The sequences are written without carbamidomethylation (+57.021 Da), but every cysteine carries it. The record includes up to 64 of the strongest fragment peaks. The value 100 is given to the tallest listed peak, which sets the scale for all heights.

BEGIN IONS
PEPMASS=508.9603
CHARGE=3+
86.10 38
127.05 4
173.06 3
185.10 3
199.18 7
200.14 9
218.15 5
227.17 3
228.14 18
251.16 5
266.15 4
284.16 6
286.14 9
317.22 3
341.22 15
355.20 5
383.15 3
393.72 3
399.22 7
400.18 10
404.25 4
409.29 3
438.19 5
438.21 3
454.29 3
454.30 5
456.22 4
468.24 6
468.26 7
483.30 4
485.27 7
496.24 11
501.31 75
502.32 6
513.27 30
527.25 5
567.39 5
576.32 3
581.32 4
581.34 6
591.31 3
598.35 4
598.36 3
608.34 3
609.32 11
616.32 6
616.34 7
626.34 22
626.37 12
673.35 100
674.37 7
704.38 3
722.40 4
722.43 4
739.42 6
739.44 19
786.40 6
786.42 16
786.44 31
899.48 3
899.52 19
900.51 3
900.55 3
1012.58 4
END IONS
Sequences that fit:
1) GDINILLIGDPSVAK, 0.99
Calculated mass: 1523.8559 Da
Precursor mass error: +2.1 ppm
Intensity explained: 73%
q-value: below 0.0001
From protein: DNA replication licensing factor MCM3 (MCM3, P25205)
Taxon: Homo sapiens
Precursor neutral mass: 1523.859 Da
Residues whose order the peaks leave open: G1-D2, A14-K15
Peak annotations:
86.10,immonium L/I
173.06,b2
200.14,y2-18
218.15,y2
228.14,internal-IN
251.16,y5^2
266.15,internal-PSV-18
284.16,internal-PSV
286.14,b3
317.22,y3
341.22,internal-INI
383.15,b4-17
393.72,y8^2
400.18,b4
404.25,y4
483.30,y5-18
485.27,a5
496.24,b5-17
501.31,y5
513.27,b5
608.34,b6-18
609.32,b6-17
616.34,y6
626.34,b6
673.35,y7
722.40,b7-17
739.44,b7
786.44,y8
899.52,y9

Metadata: Organism: Homo sapiens. Shotgun proteome profiling of a human induced pluripotent stem cell line using a long monolithic silica C18 column without prefractionation. Replicate injections were measured to build a protein database; no experimental comparison is designed. Experimental condition: material: induced pluripotent stem cells; strain: 32R1-P32. The peptides come from proteins digested with trypsin. MS/MS acquired on TripleTOF 5600.